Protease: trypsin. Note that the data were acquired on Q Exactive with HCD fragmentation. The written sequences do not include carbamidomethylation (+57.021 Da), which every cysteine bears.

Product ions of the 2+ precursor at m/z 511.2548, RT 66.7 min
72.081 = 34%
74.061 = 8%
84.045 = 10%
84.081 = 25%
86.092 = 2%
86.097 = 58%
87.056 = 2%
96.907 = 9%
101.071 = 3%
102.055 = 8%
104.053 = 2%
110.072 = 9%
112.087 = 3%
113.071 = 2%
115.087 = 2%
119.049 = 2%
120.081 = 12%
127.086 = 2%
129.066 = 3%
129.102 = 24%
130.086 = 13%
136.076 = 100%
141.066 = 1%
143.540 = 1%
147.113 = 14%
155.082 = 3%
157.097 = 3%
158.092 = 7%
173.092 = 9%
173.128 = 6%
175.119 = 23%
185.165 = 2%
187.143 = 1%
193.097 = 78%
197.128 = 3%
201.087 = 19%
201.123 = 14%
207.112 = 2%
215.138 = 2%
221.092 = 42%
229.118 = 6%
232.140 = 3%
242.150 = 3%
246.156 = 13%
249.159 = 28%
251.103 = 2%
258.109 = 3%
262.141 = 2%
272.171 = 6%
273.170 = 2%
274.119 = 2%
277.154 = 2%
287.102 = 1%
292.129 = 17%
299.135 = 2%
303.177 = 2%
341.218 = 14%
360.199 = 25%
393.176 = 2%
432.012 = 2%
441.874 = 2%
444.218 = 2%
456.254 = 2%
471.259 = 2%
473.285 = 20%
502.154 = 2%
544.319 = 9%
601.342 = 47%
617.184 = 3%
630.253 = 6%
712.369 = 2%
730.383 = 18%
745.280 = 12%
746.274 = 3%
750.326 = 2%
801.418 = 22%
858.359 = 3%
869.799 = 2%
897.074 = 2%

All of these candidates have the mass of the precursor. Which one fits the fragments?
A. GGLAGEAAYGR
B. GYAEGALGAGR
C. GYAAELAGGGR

GYAEGALGAGR (B). Matching the b and y ions to the spectrum gives 2 for A, 11 for B and 6 for C.

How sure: very strong, 99%
Peak identities:
y1 175.119
y2 232.140
y3 303.177
y4 360.199
y5 473.285
y6 544.319
y7 601.342
y8 730.383
y9 801.418
b2 221.092
b3 292.129
y1-NH3 158.092
y5-NH3 456.254
y8-H2O 712.369
b3-H2O 274.119
a2 193.097
int. GA-CO 101.071
int. GA 129.066
int. AE-CO 173.092
int. AE 201.087
int. GAL 242.150
int. AEG 258.109
E-H2O immonium 84.045
L/I immonium 86.097
E immonium 102.055
R-NH3 immonium 112.087
Y immonium 136.076